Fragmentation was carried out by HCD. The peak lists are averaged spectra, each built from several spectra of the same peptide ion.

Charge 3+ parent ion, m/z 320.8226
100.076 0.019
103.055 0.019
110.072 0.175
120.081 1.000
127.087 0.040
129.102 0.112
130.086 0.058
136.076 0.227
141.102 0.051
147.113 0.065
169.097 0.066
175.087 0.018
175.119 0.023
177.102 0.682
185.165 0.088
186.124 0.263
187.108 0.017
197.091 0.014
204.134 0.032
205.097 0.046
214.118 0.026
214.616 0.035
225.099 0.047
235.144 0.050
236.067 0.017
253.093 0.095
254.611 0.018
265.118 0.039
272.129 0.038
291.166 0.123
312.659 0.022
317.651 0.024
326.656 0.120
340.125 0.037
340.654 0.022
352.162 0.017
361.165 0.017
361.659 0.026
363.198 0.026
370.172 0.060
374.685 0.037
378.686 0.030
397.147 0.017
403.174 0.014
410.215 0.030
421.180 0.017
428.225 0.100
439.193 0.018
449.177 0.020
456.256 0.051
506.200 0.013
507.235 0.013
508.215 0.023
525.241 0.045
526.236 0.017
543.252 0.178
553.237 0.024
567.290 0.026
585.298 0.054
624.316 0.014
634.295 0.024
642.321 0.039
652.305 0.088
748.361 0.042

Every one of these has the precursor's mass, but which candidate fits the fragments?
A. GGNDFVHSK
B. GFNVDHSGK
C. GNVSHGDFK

B fits best. How many b and y ions does each candidate match? 1 for A, 10 for B and 1 for C.

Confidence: 0.99
Marked peaks: 147.113 (y1), 204.134 (y2), 291.166 (y3), 428.225 (y4), 214.616 (y4++), 543.252 (y5), 272.129 (y5++), 642.321 (y6), 378.686 (y7++), 205.097 (b2), 129.102 (y1-H2O), 130.086 (y1-NH3), 186.124 (y2-H2O), 187.108 (y2-NH3), 410.215 (y4-H2O), 525.241 (y5-H2O), 624.316 (y6-H2O), 312.659 (y6-H2O++), 177.102 (a2), 214.118 (NV internal), 225.099 (HS internal), 253.093 (DH internal), 340.125 (DHS internal), 352.162 (VDH internal), 397.147 (DHSG internal), 439.193 (VDHS internal), 110.072 (imm H), 120.081 (imm F), 526.236 (y5-H2O isotope)